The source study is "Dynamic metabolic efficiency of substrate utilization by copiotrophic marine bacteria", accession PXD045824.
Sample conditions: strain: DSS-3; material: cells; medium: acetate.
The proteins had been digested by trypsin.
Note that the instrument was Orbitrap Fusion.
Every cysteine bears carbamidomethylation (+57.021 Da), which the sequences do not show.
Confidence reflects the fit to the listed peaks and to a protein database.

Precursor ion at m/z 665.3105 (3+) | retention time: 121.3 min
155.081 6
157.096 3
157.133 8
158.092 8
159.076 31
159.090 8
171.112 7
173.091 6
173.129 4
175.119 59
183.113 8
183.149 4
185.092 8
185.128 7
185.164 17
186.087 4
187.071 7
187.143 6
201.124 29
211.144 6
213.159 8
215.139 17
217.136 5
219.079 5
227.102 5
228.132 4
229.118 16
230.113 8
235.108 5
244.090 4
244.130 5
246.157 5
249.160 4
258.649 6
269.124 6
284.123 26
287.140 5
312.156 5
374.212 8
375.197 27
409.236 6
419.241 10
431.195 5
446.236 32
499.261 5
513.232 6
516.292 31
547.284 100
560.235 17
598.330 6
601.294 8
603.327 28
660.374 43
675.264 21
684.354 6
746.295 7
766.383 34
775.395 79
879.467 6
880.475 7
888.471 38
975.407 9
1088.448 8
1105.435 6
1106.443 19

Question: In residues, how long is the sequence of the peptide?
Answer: The peptide is 19 residues long.

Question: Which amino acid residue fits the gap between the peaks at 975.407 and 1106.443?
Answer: It works out to 131.036, which fits methionine (M) (residue mass 131.040).

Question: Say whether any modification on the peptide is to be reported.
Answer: Nope.

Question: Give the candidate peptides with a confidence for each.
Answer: TGAPGEFEDAMLDITAAER [secure, 99%]

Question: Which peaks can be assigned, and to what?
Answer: {"155.081": "PG internal", "158.092": "y1-NH3", "159.076": "b2", "173.091": "TA internal", "175.119": "y1", "187.071": "GE internal", "187.143": "IT-CO internal", "201.124": "LD-CO internal", "215.139": "IT internal", "229.118": "LD internal", "230.113": "b3", "244.130": "TAA internal", "284.123": "PGE internal", "375.197": "y3", "431.195": "PGEF internal", "446.236": "y4", "513.232": "b6", "547.284": "y5", "560.235": "PGEFE internal", "660.374": "y6", "675.264": "PGEFED internal", "775.395": "y7", "888.471": "y8", "975.407": "b10", "1088.448": "b11-H2O", "1106.443": "b11"}

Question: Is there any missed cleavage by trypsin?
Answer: None present.

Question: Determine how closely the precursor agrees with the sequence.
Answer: Calculated m/z: 665.3106; error: -0.1 ppm.

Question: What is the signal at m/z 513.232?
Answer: The signal at m/z 513.232 is annotated b6: the first 6 residues (TGAPGE), charge 1+.

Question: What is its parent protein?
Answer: Iron-sulfur cluster-binding protein (SPO0766, Q5LVD6, Ruegeria pomeroyi), residues 60 to 78.